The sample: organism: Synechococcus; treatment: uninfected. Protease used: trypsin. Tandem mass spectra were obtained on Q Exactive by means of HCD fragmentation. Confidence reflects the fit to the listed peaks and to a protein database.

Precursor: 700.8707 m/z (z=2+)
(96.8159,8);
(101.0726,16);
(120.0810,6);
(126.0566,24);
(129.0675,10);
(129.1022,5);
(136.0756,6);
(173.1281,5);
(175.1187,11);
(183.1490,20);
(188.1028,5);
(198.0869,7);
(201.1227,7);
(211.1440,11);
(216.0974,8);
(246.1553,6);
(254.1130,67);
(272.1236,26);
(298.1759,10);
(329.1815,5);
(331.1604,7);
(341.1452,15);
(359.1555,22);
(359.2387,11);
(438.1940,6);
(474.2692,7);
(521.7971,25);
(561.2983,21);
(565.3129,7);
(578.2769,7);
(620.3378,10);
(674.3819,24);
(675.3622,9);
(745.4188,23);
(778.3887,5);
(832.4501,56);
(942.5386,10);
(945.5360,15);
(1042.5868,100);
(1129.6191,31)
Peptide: [+42.0106]-TQSPISALSDLAR
Est. probability: 0.99
Matched intensity: 84%
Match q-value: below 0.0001
Measured neutral mass: 1399.727 Da
Stretches of unproven order: T1-Q2
Interpreted peaks: 175.1187 is y1+, 246.1553 is y2+, 359.2387 is y3+, 474.2692 is y4+, 561.2983 is y5+, 674.3819 is y6+, 745.4188 is y7+, 832.4501 is y8+, 945.5360 is y9+, 1042.5868 is y10+, 521.7971 is y10++, 1129.6191 is y11+, 565.3129 is y11++, 272.1236 is b2+, 359.1555 is b3+, 329.1815 is y6-NH3++, 620.3378 is y12-H2O++, 254.1130 is b2-H2O+, 341.1452 is b3-H2O+, 438.1940 is b4-H2O+, 331.1604 is a3+, 173.1281 is int. IS-CO, 183.1490 is int. PI-CO, 188.1028 is int. QS-CO, 198.0869 is int. QS-H2O, 201.1227 is int. IS, 211.1440 is int. PI, 216.0974 is int. QS, 298.1759 is int. SPI